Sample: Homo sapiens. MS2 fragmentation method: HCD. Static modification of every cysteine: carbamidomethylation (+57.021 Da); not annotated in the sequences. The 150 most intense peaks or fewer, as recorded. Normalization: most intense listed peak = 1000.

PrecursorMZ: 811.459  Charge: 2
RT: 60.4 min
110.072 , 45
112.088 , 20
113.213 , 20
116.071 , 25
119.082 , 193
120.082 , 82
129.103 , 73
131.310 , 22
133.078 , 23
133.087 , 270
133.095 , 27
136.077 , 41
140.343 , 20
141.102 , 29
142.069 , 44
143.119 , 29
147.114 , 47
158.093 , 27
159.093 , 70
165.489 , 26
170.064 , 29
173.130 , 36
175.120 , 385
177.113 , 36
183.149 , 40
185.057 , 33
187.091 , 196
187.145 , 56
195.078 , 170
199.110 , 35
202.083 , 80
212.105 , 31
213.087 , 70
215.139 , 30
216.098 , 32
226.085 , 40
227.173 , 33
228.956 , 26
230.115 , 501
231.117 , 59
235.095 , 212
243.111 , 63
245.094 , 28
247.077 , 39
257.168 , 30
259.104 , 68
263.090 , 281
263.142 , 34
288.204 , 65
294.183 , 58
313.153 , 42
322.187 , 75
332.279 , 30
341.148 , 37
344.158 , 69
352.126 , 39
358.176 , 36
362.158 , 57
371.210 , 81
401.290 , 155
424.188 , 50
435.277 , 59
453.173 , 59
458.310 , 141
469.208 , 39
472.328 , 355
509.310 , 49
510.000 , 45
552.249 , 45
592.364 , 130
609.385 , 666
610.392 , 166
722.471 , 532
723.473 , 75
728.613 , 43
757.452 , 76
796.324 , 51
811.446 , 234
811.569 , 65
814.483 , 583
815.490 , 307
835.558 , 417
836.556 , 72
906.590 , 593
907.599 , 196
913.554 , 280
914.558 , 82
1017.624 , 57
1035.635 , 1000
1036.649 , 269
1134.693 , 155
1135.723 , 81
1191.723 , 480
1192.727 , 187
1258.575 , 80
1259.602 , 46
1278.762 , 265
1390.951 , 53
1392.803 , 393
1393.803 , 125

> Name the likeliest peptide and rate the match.
TQNSGVEALIHAILR, 0.99

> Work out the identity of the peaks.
{"110.072": "imm. H", "112.088": "imm. R-NH3", "158.093": "y1-NH3", "175.120": "y1", "202.083": "int. NS", "212.105": "b2-H2O", "213.087": "b2-NH3", "230.115": "b2", "231.117": "b2 13C", "243.111": "int. QN", "259.104": "int. NSG", "288.204": "y2", "322.187": "int. IHA", "344.158": "b3", "358.176": "int. NSGV", "401.290": "y3", "435.277": "int. ALIH", "472.328": "y4", "509.310": "y9-H2O 2+", "592.364": "y5-NH3", "609.385": "y5", "610.392": "y5 13C", "722.471": "y6", "723.473": "y6 13C", "835.558": "y7", "836.556": "y7 13C", "906.590": "y8", "907.599": "y8 13C", "1017.624": "y9-H2O", "1035.635": "y9", "1134.693": "y10", "1191.723": "y11", "1192.727": "y11 13C", "1278.762": "y12", "1392.803": "y13", "1393.803": "y13 13C"}

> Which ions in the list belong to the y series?
y1, y2, y3, y4, y5, y6, y7, y8, y9, y10, y11, y12 and y13.

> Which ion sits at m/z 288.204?
m/z 288.204 = y2; the last 2 residues (LR), charge 1+.